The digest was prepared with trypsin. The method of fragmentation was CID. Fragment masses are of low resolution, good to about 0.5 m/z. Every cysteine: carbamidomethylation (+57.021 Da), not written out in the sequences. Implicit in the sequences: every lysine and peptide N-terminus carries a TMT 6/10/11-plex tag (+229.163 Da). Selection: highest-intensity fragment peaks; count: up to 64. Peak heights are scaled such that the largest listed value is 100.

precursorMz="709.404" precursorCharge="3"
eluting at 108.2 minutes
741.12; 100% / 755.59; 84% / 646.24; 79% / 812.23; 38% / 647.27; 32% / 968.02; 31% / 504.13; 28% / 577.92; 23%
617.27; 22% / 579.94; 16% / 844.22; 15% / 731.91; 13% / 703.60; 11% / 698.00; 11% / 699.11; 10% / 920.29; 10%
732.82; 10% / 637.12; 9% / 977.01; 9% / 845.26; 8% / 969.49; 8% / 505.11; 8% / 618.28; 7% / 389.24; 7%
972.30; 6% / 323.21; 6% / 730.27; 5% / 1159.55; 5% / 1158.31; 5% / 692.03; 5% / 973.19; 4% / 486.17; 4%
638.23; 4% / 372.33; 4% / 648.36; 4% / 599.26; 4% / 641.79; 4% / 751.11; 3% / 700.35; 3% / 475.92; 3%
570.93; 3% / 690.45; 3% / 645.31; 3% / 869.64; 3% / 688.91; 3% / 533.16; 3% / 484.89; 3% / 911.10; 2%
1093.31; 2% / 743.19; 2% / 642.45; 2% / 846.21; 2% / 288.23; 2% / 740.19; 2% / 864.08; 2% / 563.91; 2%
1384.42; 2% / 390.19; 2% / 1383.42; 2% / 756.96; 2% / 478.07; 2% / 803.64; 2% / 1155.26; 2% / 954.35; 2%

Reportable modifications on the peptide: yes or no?
Modifications to report: none.

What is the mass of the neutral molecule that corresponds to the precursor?
The expression (m/z − 1.00728) × 3 evaluates to 2125.190 Da.

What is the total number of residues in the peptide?
Residue count: 16.

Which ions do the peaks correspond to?
* 389.24 = y3
* 504.13 = y4
* 617.27 = y5
* 730.27 = y6
* 844.22 = y7
* 972.30 = y8
* 1158.31 = y9
* 579.94 = y9^2+
* 741.12 = y12^2+
* 533.16 = b3
* 646.24 = b4
* 743.19 = b5
* 577.92 = b8^2+
* 641.79 = b9^2+
* 755.59 = b11^2+
* 812.23 = b12^2+
* 869.64 = b13^2+
* 920.29 = b14^2+
* 977.01 = b15^2+
* 486.17 = y4-H2O
* 599.26 = y5-H2O
* 731.91 = y12-H2O^2+
* 703.60 = p-H2O^3+
* 390.19 = y3 M+1
* 647.27 = b4 M+1
* 845.26 = y7 M+1
* 973.19 = y8 M+1

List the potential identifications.
* FVGLPPQWQNILDTLR (very strong)

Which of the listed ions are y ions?
y3, y4, y5, y6, y7, y8, y9 and y12.